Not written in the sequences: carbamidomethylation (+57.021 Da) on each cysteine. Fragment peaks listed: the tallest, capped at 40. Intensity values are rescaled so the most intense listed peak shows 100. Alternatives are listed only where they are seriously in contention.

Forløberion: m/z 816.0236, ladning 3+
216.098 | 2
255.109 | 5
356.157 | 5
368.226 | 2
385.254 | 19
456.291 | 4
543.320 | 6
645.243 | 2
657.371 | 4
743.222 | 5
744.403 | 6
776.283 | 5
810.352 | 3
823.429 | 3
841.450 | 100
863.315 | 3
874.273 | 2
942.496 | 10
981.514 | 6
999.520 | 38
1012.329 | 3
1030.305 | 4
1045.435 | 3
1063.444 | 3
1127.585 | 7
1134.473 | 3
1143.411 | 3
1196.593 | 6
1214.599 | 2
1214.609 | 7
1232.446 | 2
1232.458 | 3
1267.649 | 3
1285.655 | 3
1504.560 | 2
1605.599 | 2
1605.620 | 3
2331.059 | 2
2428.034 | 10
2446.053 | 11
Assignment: NAS(+79.97)TSSDMSSLASQGTPSNSAPLR (prob. 50%); alternatively NASTSS(+79.97)DMSSLASQGTPSNSAPLR (prob. 20%); alternatively NASTS(+79.97)SDMSSLASQGTPSNSAPLR (prob. 20%); alternatively NAST(+79.97)SSDMSSLASQGTPSNSAPLR (prob. 10%)
The site of the modification is ambiguous.
Interpreted peaks (top candidate):
y3: 385.254
y4: 456.291
y5: 543.320
y6: 657.371
y7: 744.403
y8: 841.450
y9: 942.496
y10: 999.520
y11: 1127.585
y12: 1214.609
y13: 1285.655
b7: 743.222
b8: 874.273
b12: 1232.446
b15: 1504.560
b16: 1605.620
y3-17: 368.226
y8-18: 823.429
y10-18: 981.514
y12-18: 1196.593
y13-18: 1267.649
b3-98: 255.109
b4-98: 356.157
b7-98: 645.243
b8-98: 776.283
b9-98: 863.315
b10-18: 1030.305
b11-98: 1063.444
b11-18: 1143.411
b12-98: 1134.473
parent-17^3: 810.352
parent: 2446.053
internal SQ: 216.098

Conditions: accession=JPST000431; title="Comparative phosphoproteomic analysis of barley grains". The study asks how abscisic acid signalling through protein phosphorylation changes during after-ripening, when barley seed dormancy is lost. Phosphoproteomes of embryos from barley grains were compared. Experimental condition: organism: Hordeum vulgare; material: seed embryo; extract: phosphopeptide enrichment (HAMMOC). The enzyme used for digestion was trypsin. The peptides were measured on TripleTOF 5600.